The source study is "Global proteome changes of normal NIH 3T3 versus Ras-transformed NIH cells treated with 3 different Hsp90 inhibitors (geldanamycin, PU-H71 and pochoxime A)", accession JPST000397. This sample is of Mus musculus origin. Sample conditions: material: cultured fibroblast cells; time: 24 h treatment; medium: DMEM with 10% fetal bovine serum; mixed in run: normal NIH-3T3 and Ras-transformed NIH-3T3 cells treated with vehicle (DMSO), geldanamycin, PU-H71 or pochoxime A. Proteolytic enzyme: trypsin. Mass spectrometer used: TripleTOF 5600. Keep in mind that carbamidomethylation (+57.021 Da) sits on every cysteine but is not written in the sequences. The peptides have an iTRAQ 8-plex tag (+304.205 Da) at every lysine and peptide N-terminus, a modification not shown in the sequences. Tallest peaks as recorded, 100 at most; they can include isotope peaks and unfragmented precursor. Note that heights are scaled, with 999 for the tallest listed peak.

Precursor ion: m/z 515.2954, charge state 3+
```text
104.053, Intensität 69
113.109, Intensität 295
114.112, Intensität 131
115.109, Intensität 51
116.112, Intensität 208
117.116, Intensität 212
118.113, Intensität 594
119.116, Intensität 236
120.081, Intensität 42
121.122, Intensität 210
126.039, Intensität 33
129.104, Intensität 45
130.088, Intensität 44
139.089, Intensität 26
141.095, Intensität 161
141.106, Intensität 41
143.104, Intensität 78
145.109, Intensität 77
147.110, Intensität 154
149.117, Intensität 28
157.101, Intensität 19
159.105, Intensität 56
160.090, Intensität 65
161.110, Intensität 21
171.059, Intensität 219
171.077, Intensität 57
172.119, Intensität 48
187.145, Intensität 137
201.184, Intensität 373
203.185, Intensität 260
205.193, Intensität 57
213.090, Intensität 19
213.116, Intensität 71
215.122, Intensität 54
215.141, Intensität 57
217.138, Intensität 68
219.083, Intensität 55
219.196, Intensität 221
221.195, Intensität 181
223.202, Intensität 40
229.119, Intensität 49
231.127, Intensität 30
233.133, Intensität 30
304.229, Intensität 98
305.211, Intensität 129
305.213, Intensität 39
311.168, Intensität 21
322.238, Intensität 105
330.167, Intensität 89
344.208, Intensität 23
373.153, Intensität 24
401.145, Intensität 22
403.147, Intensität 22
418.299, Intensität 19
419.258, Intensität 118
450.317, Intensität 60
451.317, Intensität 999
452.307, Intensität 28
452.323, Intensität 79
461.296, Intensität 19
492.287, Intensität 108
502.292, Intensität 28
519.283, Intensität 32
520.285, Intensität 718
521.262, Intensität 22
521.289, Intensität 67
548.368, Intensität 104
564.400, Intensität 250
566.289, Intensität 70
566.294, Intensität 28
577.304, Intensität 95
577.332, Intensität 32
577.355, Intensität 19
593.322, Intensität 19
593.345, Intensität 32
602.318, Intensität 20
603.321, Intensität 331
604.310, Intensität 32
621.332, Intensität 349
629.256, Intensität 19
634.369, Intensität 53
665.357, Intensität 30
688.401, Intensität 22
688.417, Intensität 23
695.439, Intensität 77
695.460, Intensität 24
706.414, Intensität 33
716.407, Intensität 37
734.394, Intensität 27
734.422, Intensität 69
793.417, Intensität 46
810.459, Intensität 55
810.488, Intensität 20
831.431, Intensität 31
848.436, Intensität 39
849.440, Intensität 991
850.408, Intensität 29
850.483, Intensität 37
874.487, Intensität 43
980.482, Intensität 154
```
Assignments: 451.317: y1 | 564.400: y2 | 695.439: y3 | 810.459: y4 | 418.299: b1 | 734.394: b4 | 849.440: b5 | 980.482: b6 | 831.431: b5-18 | 104.053: imm(M) | 305.211: cleaved tag | 113.109: reporter | 114.112: reporter | 115.109: reporter | 116.112: reporter | 117.116: reporter | 118.113: reporter | 119.116: reporter | 121.122: reporter | 452.323: y1 M+1
Best candidate: LSNDDMLK
Conf.: highly likely
Modified residues: only the fixed ones
Theoretical neutral mass: 1542.8537 Da
Bond coverage: 5 of 7
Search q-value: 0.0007
Protein: Dedicator of cytokinesis protein 9 (Dock9, Q8BIK4)
Residues: 566-573
Neutral mass: 1542.864 Da
Stretches of unproven order: S2-D4